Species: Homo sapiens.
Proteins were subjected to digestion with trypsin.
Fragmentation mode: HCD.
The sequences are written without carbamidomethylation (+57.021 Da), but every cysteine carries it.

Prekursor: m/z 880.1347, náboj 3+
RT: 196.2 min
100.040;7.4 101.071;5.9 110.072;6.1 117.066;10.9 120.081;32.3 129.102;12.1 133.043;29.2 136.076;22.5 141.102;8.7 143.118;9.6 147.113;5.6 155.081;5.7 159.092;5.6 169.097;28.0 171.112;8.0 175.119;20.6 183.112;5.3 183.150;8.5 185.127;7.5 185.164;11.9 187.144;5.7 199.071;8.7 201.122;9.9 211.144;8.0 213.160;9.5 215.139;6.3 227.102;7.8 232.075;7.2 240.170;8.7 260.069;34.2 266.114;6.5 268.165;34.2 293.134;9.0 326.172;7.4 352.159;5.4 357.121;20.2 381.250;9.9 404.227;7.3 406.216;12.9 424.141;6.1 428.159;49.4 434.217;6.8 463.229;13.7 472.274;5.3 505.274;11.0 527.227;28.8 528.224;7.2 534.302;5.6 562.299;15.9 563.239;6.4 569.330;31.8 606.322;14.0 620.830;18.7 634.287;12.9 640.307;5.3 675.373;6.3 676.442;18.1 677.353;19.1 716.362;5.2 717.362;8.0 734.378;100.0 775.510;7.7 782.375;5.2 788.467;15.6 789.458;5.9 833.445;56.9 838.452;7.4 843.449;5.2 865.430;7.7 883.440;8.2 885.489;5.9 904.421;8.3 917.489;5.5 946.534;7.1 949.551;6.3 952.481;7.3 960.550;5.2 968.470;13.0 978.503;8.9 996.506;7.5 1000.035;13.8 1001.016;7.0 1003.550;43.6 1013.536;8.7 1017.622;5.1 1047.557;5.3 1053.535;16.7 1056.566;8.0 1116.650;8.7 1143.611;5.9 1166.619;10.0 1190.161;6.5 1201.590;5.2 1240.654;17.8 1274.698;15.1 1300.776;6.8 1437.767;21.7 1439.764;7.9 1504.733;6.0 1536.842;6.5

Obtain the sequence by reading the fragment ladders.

Since the precursor at m/z 880.1347 has charge 3+, its neutral mass is 2637.382 Da.

From the C-terminus, the y series, with water plus one proton (19.018) as its origin:
y1 175.119: +156.101 = R
y3 404.227: +229.108 = maybe Q + T; order not shown
y4 505.274: +101.047 = T
y5 606.322: +101.048 = T
y6 677.353: +71.031 = A
y7 734.378: +57.025 = G
y8 833.445: +99.067 = V
y9 946.534: +113.089 = L/I
y10 1003.550: +57.016 = G
y11 1116.650: +113.100 = L/I
y? 1437.767: +321.117 = a stretch that the mass alone does not identify
y? 1536.842: +99.075 = V
Subtracting the last y ion from MH+: 1101.55 = a stretch that the mass alone does not identify

The b ions, taken from the N-terminus, build up from a proton (1.007):
b1 100.040: +99.033 = G with the terminal +42.01
b2 260.069: +160.029 = C(+57.02)
b3 357.121: +97.052 = P
b4 428.159: +71.038 = A
b5 527.227: +99.068 = V
b6 640.307: +113.080 = L/I
b? 1201.590: +561.283 = a stretch that the mass alone does not identify

Joining the ladders at b 640.307 and y 1536.842: 462.25 = a stretch that the mass alone does not identify

Putting the steps together: [+42.0106]-GCPAVL[462.25]V[321.117]LGLVGATT[229.108]R. This is not a full sequence. Any L could be I.

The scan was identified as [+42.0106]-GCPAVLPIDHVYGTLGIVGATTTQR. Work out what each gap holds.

462.25: PIDH, 462.223 by calculation
321.117: YGT, 321.132 by calculation
229.108: TQ, 229.106 by calculation
Its calculated mass is 2637.358 Da, and the precursor gives 2637.382.

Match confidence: 99%
Ion assignments: 100.040 [b1], 101.071 [Imm-Q], 110.072 [Imm-H], 133.043 [Imm-C(cam)], 136.076 [Imm-Y], 141.102 [int PA-CO], 143.118 [int AV-CO], 169.097 [int PA], 171.112 [int AV], 175.119 [y1], 183.150 [int LP-CO], 185.164 [int VL-CO], 187.144 [int TL-CO], 211.144 [int LP], 213.160 [int VL], 215.139 [int TL], 232.075 [a2], 260.069 [b2], 268.165 [int PAV], 326.172 [int PID], 352.159 [int DHV], 357.121 [b3], 381.250 [int PAVL], 404.227 [y3], 428.159 [b4], 463.229 [int PIDH], 505.274 [y4], 527.227 [b5], 562.299 [int PIDHV], 606.322 [y5], 640.307 [b6], 677.353 [y6], 716.362 [y7-H2O], 717.362 [y7-NH3], 734.378 [y7], 833.445 [y8], 946.534 [y9], 1000.035 [y19^2], 1003.550 [y10], 1047.557 [y20-H2O^2], 1056.566 [y20^2], 1116.650 [y11], 1190.161 [y23^2], 1201.590 [b11], 1274.698 [y13], 1437.767 [y14], 1504.733 [b14-H2O], 1536.842 [y15]